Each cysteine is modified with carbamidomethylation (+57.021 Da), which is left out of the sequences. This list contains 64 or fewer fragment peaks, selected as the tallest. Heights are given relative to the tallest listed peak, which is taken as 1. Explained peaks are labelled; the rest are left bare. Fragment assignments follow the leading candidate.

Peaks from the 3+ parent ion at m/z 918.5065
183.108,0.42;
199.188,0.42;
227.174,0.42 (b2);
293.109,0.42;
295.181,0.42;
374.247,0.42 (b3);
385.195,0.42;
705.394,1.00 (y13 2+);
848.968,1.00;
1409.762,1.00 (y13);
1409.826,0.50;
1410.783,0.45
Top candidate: LIFNVISSAITNAPPPDAMASLLNKR
Confidence: 60%
Could also be: another sequence or form (40%)
Measured neutral mass: 2752.498 Da

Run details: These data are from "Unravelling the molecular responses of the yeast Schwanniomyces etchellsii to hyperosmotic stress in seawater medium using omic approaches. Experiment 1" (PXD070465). Proteolytic enzyme: trypsin. Spectrometer: TripleTOF 6600+.